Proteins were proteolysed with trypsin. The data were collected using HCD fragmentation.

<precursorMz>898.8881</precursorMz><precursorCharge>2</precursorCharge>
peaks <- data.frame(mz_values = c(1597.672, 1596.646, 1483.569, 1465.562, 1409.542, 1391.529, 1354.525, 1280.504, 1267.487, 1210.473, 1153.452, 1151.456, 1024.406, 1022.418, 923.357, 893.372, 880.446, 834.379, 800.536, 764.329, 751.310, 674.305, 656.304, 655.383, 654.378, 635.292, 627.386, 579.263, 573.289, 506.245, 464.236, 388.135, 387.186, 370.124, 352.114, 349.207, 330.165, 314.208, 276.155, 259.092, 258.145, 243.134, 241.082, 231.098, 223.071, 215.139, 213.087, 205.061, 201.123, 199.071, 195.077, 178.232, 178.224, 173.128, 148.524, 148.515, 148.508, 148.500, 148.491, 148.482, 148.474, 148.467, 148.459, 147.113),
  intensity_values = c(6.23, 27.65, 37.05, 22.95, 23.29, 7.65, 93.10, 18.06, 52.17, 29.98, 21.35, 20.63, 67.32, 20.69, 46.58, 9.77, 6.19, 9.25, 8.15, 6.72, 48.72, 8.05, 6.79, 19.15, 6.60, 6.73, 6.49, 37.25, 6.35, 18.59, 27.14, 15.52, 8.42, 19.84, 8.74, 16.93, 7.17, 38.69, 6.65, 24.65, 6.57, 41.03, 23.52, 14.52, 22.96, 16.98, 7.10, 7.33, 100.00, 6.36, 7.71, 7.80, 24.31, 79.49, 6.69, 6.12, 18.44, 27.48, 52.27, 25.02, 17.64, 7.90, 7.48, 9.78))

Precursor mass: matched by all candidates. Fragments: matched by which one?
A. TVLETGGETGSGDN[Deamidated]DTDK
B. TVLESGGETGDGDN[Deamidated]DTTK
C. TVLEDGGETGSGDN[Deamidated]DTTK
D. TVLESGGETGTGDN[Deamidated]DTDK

Choose B, TVLESGGETGDGDN[Deamidated]DTTK. b and y ions that find a matching peak: 6 for A, 15 for B, 10 for C and 11 for D.

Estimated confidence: 99%
Identified fragments:
147.113,y1
173.128,a2
201.123,b2
213.087,internal ET-H2O
215.139,internal LE-CO
231.098,internal ET
243.134,internal LE
314.208,b3
330.165,internal LES
349.207,y3
387.186,internal LESG
464.236,y4
579.263,y5
751.310,y7
923.357,y9
1024.406,y10
1153.452,y11
1210.473,y12
1267.487,y13
1354.525,y14
1465.562,y15-H2O
1483.569,y15
1596.646,y16